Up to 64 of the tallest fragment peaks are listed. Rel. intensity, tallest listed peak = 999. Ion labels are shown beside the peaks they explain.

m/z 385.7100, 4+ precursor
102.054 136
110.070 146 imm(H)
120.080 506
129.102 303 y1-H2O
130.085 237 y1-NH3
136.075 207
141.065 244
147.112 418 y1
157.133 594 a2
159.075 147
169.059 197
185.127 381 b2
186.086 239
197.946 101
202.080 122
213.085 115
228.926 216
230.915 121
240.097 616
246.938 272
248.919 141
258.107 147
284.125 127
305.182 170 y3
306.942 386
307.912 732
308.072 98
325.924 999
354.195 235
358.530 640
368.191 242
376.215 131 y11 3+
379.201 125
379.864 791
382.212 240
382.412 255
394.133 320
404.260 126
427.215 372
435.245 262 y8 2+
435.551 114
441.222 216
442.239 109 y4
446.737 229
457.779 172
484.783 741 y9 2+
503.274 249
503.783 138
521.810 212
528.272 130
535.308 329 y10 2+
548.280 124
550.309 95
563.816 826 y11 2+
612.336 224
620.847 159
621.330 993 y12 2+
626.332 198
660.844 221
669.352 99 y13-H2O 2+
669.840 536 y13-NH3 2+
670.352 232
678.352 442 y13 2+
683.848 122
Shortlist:
#1 LANN(deam)GTVLRASHGTK: 95%
Molecular formula: C64H110N22O22
Backbone bonds with an ion: 9 of 14
Stretches of unproven order: L1-A2, L8-S11, G13-T14

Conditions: The biological source of the sample is Homo sapiens. Digestion: trypsin. Fragmentation was done with HCD.